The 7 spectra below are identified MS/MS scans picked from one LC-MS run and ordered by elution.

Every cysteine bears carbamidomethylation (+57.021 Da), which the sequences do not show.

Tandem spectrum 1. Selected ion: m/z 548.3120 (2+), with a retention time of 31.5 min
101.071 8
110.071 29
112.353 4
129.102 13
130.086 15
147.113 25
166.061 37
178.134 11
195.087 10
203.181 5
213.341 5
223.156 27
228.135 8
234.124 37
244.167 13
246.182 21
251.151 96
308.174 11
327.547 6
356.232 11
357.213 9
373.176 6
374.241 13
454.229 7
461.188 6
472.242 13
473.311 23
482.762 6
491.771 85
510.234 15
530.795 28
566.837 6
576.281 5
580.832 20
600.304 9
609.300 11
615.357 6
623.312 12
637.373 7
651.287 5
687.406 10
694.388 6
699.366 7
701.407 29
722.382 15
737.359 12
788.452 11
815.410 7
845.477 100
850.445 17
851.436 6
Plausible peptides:
1) LHGSLDVQVK | high
PTMs: none
Share of listed intensity explained: 64%
Species: Zalophus californianus
Peak annotations:
mz,ion
101.071,Q immonium
110.071,H immonium
129.102,y1-H2O
130.086,y1-NH3
147.113,y1
195.087,internal HG
223.156,a2
228.135,internal VQ
246.182,y2
251.151,b2
308.174,b3
356.232,y3-H2O
357.213,y3-NH3
373.176,internal GSLD
374.241,y3
473.311,y4
482.762,y9-H2O++
491.771,y9++
623.312,b6
694.388,a7
722.382,b7
788.452,y7
845.477,y8
850.445,b8

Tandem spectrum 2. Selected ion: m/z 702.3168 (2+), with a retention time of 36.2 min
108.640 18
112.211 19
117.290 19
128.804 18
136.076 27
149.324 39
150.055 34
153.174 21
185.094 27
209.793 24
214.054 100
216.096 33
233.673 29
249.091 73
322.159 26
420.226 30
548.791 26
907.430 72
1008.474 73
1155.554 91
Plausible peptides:
1) TM[Oxidation]FTGSSQQSWK | fairly high
PTMs: oxidation on M2
Share of listed intensity explained: 46%
Species: Zalophus californianus
Peak annotations:
mz,ion
185.094,b2-CH4SO
249.091,b2
420.226,y3
907.430,y8
1008.474,y9
1155.554,y10

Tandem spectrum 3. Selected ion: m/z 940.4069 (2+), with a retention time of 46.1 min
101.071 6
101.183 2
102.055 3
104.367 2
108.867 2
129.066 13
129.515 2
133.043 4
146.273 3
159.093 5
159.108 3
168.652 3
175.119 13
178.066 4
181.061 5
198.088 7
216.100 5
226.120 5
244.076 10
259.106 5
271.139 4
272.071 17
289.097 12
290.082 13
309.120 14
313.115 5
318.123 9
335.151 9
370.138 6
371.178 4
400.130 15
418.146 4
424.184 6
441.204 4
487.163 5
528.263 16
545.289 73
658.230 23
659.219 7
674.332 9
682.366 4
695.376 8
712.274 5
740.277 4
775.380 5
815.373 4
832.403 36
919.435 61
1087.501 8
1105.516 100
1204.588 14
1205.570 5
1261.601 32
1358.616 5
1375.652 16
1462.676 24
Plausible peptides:
1) ECQSNGVWSGTEPICR | high
PTMs: only the fixed ones
Share of listed intensity explained: 82%
Species: Zalophus californianus
Peak annotations:
mz,ion
101.071,Q immonium
102.055,a1
133.043,C(cam) immonium
159.093,W immonium
175.119,y1
198.088,internal QS-H2O
216.100,internal QS
259.106,internal SNG
271.139,internal NGV
272.071,b2-H2O
289.097,internal CQ
290.082,b2
318.123,y2-NH3
335.151,y2
371.178,internal PIC
400.130,b3-H2O
418.146,b3
487.163,b4-H2O
528.263,y4-NH3
545.289,y4
658.230,b6-H2O
674.332,y5
775.380,y6
815.373,y7-NH3
832.403,y7
919.435,y8
1087.501,y9-H2O
1105.516,y9
1204.588,y10
1261.601,y11
1358.616,y12-NH3
1375.652,y12
1462.676,y13

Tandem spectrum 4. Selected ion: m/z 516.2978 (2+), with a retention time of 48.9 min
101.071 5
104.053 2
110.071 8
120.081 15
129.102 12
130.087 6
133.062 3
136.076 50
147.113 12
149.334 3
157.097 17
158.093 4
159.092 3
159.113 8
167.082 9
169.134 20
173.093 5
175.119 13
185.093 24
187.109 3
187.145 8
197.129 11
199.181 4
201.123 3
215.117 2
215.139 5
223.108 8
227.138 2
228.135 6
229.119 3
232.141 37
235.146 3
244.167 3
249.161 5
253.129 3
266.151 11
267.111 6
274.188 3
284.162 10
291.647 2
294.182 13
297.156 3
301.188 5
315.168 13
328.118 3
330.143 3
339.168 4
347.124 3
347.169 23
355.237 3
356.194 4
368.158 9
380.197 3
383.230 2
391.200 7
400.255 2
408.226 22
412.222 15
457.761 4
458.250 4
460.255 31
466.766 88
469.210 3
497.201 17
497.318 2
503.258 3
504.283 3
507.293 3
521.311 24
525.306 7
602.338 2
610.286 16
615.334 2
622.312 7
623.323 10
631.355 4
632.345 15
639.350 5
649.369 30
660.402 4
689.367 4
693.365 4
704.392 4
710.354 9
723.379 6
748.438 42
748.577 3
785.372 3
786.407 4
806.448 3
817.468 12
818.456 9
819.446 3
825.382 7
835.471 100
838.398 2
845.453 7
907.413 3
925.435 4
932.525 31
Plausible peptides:
1) VPSVQINFK | high
PTMs: none
Share of listed intensity explained: 59%
Species: Zalophus californianus
Peak annotations:
mz,ion
101.071,Q immonium
120.081,F immonium
129.102,y1-H2O
130.087,y1-NH3
147.113,y1
157.097,internal PS-CO
159.113,internal SV-CO
167.082,internal PS-H2O
169.134,a2
185.093,internal PS
187.109,internal SV
197.129,b2
228.135,internal VQ
266.151,b3-H2O
284.162,b3
294.182,y2
297.156,internal SVQ-H2O
315.168,internal SVQ
355.237,a4
356.194,internal QIN
383.230,b4
391.200,y3-NH3
408.226,y3
412.222,internal PSVQ
457.761,y8-H2O++
458.250,y8-NH3++
466.766,y8++
504.283,y4-NH3
507.293,prec-H2O++
521.311,y4
525.306,internal PSVQI
632.345,y5-NH3
639.350,internal PSVQIN
649.369,y5
748.438,y6
835.471,y7
932.525,y8
Probable co-eluting peptide: TEHELLDSYIDGR/3 at m/z 516.58, with y1 175.119, y2 232.141, y3 347.169, b3 368.158, y4 460.255, b4 497.201, b5 610.286, y6 710.354, y7 825.382, b7 838.398, b8 925.435

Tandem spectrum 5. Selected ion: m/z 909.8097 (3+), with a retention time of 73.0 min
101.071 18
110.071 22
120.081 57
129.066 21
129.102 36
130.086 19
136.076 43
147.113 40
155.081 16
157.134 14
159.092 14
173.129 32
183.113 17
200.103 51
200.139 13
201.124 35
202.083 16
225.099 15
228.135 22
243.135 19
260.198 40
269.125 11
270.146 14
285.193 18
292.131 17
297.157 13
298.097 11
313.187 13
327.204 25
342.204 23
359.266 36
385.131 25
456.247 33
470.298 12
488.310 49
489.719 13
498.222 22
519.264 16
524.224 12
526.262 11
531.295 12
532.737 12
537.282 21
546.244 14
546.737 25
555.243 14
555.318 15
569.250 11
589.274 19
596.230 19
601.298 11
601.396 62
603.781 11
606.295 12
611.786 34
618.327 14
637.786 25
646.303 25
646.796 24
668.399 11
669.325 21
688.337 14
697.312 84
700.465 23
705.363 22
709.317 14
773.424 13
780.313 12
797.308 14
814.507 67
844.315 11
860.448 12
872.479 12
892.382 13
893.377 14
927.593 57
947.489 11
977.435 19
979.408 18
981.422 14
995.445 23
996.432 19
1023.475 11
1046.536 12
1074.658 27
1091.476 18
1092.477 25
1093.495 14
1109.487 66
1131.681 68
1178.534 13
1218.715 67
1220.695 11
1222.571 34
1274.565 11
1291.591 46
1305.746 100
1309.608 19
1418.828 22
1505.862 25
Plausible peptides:
1) GAAISHCPNSNLSLSSGFLNVLEVLK | high
PTMs: only the fixed ones
Share of listed intensity explained: 73%
Species: Zalophus californianus
Peak annotations:
mz,ion
101.071,a2
110.071,H immonium
120.081,F immonium
129.066,b2
129.102,y1-H2O
130.086,y1-NH3
147.113,y1
173.129,internal IS-CO
183.113,internal IS-H2O
200.103,b3
200.139,internal NL-CO
201.124,internal IS
202.083,internal NS
225.099,internal SH
228.135,internal NL
243.135,internal LE
260.198,y2
285.193,a4
292.131,internal SGF
298.097,internal HC
313.187,b4
327.204,internal LNV
342.204,internal VLE
359.266,y3
385.131,internal SHC
456.247,internal NVLE
470.298,y4-H2O
488.310,y4
498.222,b10++
519.264,b6-H2O
526.262,internal PNSNL
537.282,b6
546.244,b11-H2O++
546.737,b11-NH3++
555.243,b11++
601.396,y5
611.786,b12++
646.303,b13-H2O++
646.796,b13-NH3++
697.312,b7
700.465,y6
814.507,y7
927.593,y8
977.435,b10-H2O
995.445,b10
1074.658,y9
1091.476,b11-H2O
1109.487,b11
1131.681,y10
1218.715,y11
1222.571,b12
1291.591,b13-H2O
1305.746,y12
1309.608,b13
1418.828,y13
1505.862,y14

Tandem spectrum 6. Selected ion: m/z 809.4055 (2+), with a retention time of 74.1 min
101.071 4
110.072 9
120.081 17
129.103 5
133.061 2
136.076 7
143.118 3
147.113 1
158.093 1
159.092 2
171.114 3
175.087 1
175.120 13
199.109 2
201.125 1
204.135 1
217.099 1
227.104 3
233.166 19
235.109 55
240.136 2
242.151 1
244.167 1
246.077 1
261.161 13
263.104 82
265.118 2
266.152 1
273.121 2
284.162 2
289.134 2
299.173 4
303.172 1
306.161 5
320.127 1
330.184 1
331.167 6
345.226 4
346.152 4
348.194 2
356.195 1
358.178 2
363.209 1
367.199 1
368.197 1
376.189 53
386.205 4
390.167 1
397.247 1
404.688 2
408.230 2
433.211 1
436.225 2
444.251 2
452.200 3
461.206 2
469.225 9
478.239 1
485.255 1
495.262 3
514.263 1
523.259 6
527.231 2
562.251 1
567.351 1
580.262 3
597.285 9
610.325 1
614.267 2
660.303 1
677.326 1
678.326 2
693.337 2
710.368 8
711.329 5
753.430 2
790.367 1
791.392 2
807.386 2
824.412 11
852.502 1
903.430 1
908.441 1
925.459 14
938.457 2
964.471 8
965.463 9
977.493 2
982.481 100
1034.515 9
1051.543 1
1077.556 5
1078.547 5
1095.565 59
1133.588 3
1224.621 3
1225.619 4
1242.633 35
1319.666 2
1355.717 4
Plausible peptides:
1) DFLFLGTNLQYMR | high
PTMs: none
Share of listed intensity explained: 83%
Species: Zalophus californianus
Peak annotations:
mz,ion
101.071,Q immonium
120.081,F immonium
136.076,Y immonium
143.118,internal LG-CO
158.093,y1-NH3
171.114,internal LG
175.120,y1
233.166,internal FL-CO
235.109,a2
242.151,internal LQ
261.161,internal FL
263.104,b2
273.121,internal GTN
289.134,y2-NH3
306.161,y2
348.194,a3
356.195,internal NLQ
358.178,b3-H2O
376.189,b3
386.205,internal LGTN
408.230,internal FLF
452.200,y3-NH3
469.225,y3
495.262,a4
523.259,b4
580.262,y4-NH3
597.285,y4
693.337,y5-NH3
710.368,y5
807.386,y6-NH3
824.412,y6
925.459,y7
964.471,y8-H2O
965.463,y8-NH3
982.481,y8
1077.556,y9-H2O
1078.547,y9-NH3
1095.565,y9
1224.621,y10-H2O
1225.619,y10-NH3
1242.633,y10
1355.717,y11

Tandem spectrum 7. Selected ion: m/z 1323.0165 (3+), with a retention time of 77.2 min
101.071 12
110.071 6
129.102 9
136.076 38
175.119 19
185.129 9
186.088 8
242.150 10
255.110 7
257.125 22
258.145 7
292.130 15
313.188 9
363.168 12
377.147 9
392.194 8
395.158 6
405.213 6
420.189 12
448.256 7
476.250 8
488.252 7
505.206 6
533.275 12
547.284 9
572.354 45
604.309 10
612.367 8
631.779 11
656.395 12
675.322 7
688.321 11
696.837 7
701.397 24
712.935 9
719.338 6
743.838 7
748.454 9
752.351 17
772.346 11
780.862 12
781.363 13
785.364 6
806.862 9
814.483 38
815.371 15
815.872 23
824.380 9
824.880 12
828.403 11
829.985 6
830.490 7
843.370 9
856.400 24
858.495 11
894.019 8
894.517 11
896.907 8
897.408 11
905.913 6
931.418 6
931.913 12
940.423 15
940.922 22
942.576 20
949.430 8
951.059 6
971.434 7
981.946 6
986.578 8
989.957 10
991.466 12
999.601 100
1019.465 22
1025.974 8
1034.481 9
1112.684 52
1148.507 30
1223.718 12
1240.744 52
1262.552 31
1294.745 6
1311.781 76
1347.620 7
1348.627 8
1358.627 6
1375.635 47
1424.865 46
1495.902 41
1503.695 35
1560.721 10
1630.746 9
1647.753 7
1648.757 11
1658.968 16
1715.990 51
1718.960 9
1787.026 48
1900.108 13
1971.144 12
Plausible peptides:
1) AGQYLADHYENLQGSYSVAIAGYALAQLGKLEGNLLR | high
PTMs: none
Share of listed intensity explained: 89%
Species: Zalophus californianus
Peak annotations:
mz,ion
101.071,a2
110.071,H immonium
136.076,Y immonium
175.119,y1
185.129,internal LA
186.088,internal GQ
242.150,internal LQ
257.125,b3
258.145,internal SVA
292.130,internal QY
313.188,internal LAQ
363.168,internal AGYA
392.194,a4
395.158,internal GSYS
405.213,internal QYL
420.189,b4
476.250,internal QYLA
533.275,b5
572.354,y5
604.309,b6
612.367,y11-NH3++
631.779,b11++
656.395,y12++
688.321,b12++
701.397,y6
712.935,y13++
719.338,b7
743.838,b13-NH3++
748.454,y14++
752.351,b13++
772.346,b14-NH3++
780.862,b14++
781.363,b14++ iso1
814.483,y7
815.371,b15-H2O++
815.872,b15-NH3++
824.380,b15++
824.880,b15++ iso1
828.403,a8
829.985,y15++
830.490,y15++ iso1
856.400,b8
858.495,y16++
894.019,y17++
894.517,y17++ iso1
896.907,b16-H2O++
897.408,b16-H2O++ iso1
905.913,b16++
940.423,b17-H2O++
940.922,b17-H2O++ iso1
942.576,y8
949.430,b17++
989.957,b18-H2O++
991.466,a9
999.601,y9
1019.465,b9
1025.974,b19-NH3++
1034.481,b19++
1112.684,y10
1148.507,b10
1223.718,y11-NH3
1240.744,y11
1262.552,b11
1294.745,y12-NH3
1311.781,y12
1375.635,b12
1424.865,y13
1495.902,y14
1503.695,b13
1560.721,b14
1647.753,b15
1648.757,b15 iso1
1658.968,y15
1715.990,y16
1787.026,y17
1900.108,y18
1971.144,y19

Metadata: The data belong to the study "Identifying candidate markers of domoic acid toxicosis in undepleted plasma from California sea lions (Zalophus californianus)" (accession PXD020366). The analysed material came from Zalophus californianus. Plasma diluted, reduced (DTT), alkylated (chloroacetamide), LysC/trypsin digested, C18 spin-column cleanup; nanoLC C18 65 min gradient on Orbitrap Fusion Lumos, positive mode, data-dependent HCD, high-resolution MS1 and MS2, label-free MS1 quantification. Experimental condition: material: plasma, undepleted. Enzyme used for proteolysis: trypsin. Mass spectrometer: Orbitrap Fusion Lumos.